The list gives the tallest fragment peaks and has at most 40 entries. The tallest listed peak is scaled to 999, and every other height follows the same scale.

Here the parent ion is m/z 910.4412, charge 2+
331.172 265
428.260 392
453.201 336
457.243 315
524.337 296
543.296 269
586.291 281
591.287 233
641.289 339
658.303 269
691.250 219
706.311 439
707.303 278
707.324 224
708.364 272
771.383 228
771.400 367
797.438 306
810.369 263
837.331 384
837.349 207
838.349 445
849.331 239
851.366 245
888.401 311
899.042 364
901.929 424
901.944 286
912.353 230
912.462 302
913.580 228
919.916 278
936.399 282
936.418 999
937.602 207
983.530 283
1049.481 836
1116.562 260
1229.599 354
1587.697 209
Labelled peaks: {"b5-NH3": 641.289, "b5": 658.303, "y6": 706.311, "b6": 771.383, "y7": 837.349, "parent-NH3²⁺": 901.929, "y8": 936.418, "b8": 983.530, "y9": 1049.481, "b10": 1229.599}
Proposed sequence: KLED[Carbamidomethyl]DILVMDDQNSK
Confidence: 0.10
Alternatives: KLEDD[Carbamidomethyl]ILVMDDQNSK - 0.10; KLE[Carbamidomethyl]DDILVMDDQNSK - 0.10
The doubt is over which residue is modified.

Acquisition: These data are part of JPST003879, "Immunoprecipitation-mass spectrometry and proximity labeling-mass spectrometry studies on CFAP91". Organism of origin: Mus musculus. Conditions of this sample: method: nanoLC-MS/MS, timsTOF Pro. Proteolysis: trypsin.